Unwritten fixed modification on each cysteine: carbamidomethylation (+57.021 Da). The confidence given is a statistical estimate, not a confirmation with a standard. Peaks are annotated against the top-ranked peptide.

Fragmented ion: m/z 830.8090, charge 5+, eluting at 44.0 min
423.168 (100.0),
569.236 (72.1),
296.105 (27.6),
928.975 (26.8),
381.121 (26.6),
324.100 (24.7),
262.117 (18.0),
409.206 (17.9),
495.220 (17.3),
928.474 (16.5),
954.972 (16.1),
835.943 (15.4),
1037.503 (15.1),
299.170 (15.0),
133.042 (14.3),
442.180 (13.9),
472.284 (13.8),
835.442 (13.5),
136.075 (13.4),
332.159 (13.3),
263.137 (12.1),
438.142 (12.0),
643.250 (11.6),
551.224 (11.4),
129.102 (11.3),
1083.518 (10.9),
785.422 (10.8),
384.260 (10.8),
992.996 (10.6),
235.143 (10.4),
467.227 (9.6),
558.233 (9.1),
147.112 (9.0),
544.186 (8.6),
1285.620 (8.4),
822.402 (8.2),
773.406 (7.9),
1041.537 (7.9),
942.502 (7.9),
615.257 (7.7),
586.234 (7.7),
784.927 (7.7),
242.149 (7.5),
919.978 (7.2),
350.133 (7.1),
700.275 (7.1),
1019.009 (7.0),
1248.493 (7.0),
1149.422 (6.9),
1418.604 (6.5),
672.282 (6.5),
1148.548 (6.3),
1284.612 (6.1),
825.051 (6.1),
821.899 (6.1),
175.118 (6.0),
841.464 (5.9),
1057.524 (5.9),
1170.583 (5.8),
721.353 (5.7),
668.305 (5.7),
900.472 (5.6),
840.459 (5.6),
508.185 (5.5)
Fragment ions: 175.118: y1 +R; 472.284: y4 +LSP; 784.927: y14²⁺; 835.442: y15²⁺ +T; 928.474: y17²⁺ +GE; 992.996: y18²⁺ +E; 1057.524: y19²⁺ +E; 840.459: b8; 1041.537: b10 +NS; 954.972: b18²⁺; 1019.009: b19²⁺ +Q; 1083.518: b20²⁺ +E; 919.978: y17-NH3²⁺; 785.422: y14²⁺+i; 835.943: y15²⁺+i; 841.464: b8+i; 928.975: y17²⁺+i
Potential peptides:
* SDSIRPALNSPVERPSSDQEEGETSAQTERVPLDLSPR	probable
PTMs: none
Chemical formula: C171H281N53O67
From protein: E3 ubiquitin-protein ligase AMFR (AMFR, Q9UKV5)
Protein positions: 507-544
Species: Homo sapiens

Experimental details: The origin of the sample is Homo sapiens. Sample conditions: clinical group: histologically normal; time: fetal; material: liver; extract: basic reversed-phase peptide fractionation; method: basic reversed-phase fractionation, LTQ Orbitrap Elite; fraction: 01. Digest: trypsin. Fragmentation mode: HCD.